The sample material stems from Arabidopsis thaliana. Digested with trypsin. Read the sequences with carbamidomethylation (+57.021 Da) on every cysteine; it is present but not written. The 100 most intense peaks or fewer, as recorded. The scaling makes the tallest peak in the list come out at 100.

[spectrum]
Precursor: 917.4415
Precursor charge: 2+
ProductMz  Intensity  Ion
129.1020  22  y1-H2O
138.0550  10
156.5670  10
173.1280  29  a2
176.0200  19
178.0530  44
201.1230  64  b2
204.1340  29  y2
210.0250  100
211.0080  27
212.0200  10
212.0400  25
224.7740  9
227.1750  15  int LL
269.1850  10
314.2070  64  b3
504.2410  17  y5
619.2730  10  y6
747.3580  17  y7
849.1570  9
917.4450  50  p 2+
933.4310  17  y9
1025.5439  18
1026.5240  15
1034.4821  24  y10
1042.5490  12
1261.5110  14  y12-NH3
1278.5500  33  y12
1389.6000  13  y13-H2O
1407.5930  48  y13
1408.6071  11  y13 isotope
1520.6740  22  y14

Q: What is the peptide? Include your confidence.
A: SLLLEDETGEKDANDGK
Estimated probability: 99%

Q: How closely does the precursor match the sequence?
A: Theoretical m/z 917.4393; mass error +2.4 ppm.

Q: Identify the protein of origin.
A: UTP:RNA uridylyltransferase 1 (URT1, O64642), residues 377 to 393; the same sequence is also encoded elsewhere (other genes: 3).

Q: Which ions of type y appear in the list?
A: y2, y5, y6, y7, y9, y10, y12, y13 and y14.